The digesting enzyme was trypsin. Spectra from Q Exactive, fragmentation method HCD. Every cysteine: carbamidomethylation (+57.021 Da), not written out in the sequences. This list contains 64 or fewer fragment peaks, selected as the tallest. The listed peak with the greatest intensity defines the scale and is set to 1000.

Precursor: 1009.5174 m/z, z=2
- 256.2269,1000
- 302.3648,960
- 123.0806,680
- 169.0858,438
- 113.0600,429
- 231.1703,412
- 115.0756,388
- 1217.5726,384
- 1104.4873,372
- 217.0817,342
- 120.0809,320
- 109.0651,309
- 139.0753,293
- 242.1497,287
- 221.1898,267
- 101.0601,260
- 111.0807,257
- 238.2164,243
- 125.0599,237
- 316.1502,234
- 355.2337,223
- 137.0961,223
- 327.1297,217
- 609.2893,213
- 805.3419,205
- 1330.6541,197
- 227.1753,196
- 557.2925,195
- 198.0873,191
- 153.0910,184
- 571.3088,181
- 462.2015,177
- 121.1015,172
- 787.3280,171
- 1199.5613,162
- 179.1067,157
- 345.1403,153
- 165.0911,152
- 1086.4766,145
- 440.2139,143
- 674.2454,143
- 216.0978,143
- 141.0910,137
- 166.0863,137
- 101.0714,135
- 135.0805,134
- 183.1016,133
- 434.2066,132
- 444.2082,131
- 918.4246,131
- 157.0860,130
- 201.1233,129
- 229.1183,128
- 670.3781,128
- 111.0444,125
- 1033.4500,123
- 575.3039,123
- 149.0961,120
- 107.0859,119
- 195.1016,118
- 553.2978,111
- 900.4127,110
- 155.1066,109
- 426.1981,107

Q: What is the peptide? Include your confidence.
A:
1) SGM[Oxidation]GIDDLLDAILLQSEVL [90%]

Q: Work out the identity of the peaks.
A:
- immonium Q, 101.0714
- y(2), 231.1703
- int SEV, 316.1502
- int QSE-18, 327.1297
- int QSE, 345.1403
- int LLQ, 355.2337
- a(5), 434.2066
- int QSEV, 444.2082
- b(5), 462.2015
- y(5)-18, 557.2925
- y(5), 575.3039
- y(6)-18, 670.3781
- b(7)-18, 674.2454
- b(8)-18, 787.3280
- b(8), 805.3419
- b(9)-18, 900.4127
- b(9), 918.4246
- b(10), 1033.4500
- b(11)-18, 1086.4766
- b(11), 1104.4873
- b(12)-18, 1199.5613
- b(12), 1217.5726
- b(13), 1330.6541